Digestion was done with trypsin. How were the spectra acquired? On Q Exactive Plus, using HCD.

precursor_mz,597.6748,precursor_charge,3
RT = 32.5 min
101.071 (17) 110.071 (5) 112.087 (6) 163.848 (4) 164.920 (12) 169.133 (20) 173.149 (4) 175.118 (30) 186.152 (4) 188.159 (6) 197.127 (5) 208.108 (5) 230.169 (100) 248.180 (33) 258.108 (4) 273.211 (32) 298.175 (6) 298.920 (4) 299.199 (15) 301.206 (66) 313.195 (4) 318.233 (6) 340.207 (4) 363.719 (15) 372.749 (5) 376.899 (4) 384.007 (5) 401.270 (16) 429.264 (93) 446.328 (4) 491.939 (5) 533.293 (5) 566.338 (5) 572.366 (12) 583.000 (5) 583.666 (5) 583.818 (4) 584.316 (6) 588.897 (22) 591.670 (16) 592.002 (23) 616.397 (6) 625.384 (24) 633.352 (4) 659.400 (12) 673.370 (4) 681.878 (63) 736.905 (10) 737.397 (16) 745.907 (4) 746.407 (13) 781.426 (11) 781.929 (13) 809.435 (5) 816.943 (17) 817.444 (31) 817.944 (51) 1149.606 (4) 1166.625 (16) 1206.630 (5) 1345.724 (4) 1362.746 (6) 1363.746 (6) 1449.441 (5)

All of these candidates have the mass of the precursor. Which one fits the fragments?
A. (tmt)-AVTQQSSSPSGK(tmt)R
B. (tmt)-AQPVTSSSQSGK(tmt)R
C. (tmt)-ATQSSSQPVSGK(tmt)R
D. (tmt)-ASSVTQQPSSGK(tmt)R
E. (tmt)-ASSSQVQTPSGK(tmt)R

B. Looking at matched b and y ions, we get 3 for A, 11 for B, 3 for C, 3 for D and 3 for E.

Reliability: 0.99
Fragment matches: {"imm(Q)": 101.071, "imm(R-17)": 112.087, "internal PV-28": 169.133, "y1": 175.118, "internal PV": 197.127, "whole tag": 230.169, "a1": 273.211, "internal PVT": 298.175, "b1": 301.206, "a2": 401.270, "b2": 429.264, "y8(2+)": 533.293, "y3-17": 572.366, "y9(2+)": 583.818, "y9(2+) iso1": 584.316, "parent-18(3+)": 591.670, "parent-17(3+)": 592.002, "b4": 625.384, "y10(2+)": 633.352, "y4-17": 659.400, "y11-17(2+)": 673.370, "y11(2+)": 681.878, "y12-18(2+)": 736.905, "y12-17(2+)": 737.397, "y12(2+)": 745.907, "y9-17": 1149.606, "y9": 1166.625, "y11-17": 1345.724, "y11": 1362.746, "y11 iso1": 1363.746}